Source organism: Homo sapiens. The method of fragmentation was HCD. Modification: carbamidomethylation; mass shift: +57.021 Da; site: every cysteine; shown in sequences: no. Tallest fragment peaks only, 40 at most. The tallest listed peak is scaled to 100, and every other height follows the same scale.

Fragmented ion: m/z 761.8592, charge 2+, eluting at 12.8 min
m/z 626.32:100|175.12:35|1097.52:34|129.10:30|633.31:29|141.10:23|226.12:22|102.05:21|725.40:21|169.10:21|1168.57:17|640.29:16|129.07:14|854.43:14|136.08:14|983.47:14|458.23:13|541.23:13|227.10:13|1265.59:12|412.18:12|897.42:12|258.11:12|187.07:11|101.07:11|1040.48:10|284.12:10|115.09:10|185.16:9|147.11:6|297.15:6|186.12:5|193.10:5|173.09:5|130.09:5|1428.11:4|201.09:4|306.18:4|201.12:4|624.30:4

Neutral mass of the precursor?
By the relation M = (m/z − 1.00728) × 2, M is 1521.704 Da.

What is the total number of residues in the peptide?
Peptide length = 16 residues.

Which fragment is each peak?
175.12 → y1 +R
458.23 → y4 +PAD
626.32 → y6 +PA
725.40 → y7 +V
854.43 → y8 +E
983.47 → y9 +E
1040.48 → y10 +G
1097.52 → y11 +G
1168.57 → y12 +A
1265.59 → y13 +P
633.31 → y13(2+)
129.07 → b2 +AG
258.11 → b3 +E
624.30 → y13-H2O(2+)
101.07 → a2
141.10 → int PA-CO
169.10 → int PA
187.07 → int GE
226.12 → int PAG
227.10 → int EP
284.12 → int GEP
412.18 → int PAGGE
541.23 → int PAGGEE
102.05 → imm E

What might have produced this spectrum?
AGEPAGGEEVPAPADR 99%

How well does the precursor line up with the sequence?
Referenced to the computed m/z of 761.8603, the error is -1.4 ppm.